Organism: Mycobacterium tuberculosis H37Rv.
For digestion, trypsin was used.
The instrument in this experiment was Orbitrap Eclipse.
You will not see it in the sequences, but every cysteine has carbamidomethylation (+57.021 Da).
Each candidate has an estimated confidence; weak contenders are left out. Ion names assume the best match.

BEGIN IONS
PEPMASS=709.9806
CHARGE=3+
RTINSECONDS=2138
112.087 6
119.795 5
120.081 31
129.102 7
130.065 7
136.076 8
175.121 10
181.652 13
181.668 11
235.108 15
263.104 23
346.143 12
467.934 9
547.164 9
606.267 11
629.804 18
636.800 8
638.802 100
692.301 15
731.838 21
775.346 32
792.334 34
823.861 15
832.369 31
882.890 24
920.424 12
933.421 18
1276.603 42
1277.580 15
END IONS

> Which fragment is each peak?
* 112.087 = imm R-NH3
* 120.081 = imm F
* 175.121 = y1
* 235.108 = a2
* 263.104 = b2
* 346.143 = b3-H2O
* 606.267 = y5
* 629.804 = y12-H2O^2
* 638.802 = y12^2
* 731.838 = y14^2
* 775.346 = y15^2
* 792.334 = y7
* 823.861 = y16-NH3^2
* 832.369 = y16^2
* 882.890 = y17^2
* 920.424 = y8
* 933.421 = y18^2
* 1276.603 = y12

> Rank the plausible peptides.
  FDTTNSGEPGTTKGEAECAR	0.99

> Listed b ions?
b2.